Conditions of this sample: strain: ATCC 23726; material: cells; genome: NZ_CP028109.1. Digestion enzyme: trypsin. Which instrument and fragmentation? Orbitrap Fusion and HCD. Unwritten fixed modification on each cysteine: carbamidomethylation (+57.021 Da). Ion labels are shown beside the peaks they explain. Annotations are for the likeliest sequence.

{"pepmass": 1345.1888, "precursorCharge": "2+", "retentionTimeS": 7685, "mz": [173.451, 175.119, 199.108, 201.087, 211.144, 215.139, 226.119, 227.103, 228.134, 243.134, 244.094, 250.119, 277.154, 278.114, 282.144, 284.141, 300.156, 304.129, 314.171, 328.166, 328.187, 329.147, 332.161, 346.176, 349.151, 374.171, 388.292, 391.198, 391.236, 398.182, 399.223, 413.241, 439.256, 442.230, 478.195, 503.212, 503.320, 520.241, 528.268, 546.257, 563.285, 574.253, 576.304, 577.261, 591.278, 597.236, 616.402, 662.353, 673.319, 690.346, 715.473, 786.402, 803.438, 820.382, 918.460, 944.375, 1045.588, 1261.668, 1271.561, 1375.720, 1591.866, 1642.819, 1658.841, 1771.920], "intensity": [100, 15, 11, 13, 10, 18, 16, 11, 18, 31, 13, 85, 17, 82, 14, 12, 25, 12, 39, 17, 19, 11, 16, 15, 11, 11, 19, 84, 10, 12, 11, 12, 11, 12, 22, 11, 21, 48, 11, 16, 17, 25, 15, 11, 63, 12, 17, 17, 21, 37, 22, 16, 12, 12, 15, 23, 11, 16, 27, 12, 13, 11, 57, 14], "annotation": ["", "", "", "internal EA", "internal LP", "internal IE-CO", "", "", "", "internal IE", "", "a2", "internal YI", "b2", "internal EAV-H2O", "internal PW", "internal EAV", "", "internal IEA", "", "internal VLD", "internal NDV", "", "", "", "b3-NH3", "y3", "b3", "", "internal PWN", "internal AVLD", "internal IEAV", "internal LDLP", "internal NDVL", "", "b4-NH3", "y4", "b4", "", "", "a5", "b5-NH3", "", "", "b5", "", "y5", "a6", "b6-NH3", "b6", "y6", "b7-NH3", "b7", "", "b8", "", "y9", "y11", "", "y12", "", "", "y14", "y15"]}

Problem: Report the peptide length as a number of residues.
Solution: Residue count: 23.

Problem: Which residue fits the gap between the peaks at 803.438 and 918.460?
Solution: It works out to 115.022, which fits aspartate (D) (residue mass 115.027).

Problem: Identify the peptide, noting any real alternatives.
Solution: {"NYIEAVLDLPWNSETNDVLDLKK": 0.99}

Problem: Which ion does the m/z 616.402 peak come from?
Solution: m/z 616.402 is identified as y5, representing the last 5 residues (LDLKK), charge 1+.

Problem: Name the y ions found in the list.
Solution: y3, y4, y5, y6, y9, y11, y12, y14 and y15.